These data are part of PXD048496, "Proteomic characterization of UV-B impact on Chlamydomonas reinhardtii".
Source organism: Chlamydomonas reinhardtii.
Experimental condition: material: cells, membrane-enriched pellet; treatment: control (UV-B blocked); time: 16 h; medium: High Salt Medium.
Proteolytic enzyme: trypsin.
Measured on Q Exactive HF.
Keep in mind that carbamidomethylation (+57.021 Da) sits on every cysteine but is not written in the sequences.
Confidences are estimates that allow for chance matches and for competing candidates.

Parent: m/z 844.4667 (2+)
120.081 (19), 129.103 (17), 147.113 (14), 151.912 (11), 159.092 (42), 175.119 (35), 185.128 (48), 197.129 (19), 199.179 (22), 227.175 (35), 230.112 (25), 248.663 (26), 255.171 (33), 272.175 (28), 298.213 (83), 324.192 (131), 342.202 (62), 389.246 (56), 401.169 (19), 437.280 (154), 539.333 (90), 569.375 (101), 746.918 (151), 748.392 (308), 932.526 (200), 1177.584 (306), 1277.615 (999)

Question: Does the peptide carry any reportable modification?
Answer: No, none to report.

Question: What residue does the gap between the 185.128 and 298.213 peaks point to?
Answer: The residue matching the gap of 113.085 is leucine or isoleucine (L/I), residue mass 113.084.

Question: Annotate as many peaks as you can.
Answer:
175.119	y(1)
389.246	y(3)
748.392	y(6)
932.526	y(8)
1277.615	y(11)
185.128	b(2)
298.213	b(3)
199.179	int IL-CO
227.175	int IL
120.081	imm(F)

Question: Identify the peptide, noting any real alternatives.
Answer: AILLTDEALPFDTLR
Reliability: 0.99

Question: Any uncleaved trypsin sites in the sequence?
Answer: None were missed.

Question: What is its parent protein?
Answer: Flagellar associated protein (CHLRE_12g487700v5, A0A2K3D2B3), residues 287 to 301.

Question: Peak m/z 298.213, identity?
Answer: mz=298.213; ion=b(3); description=the first 3 residues (AIL), charge 1+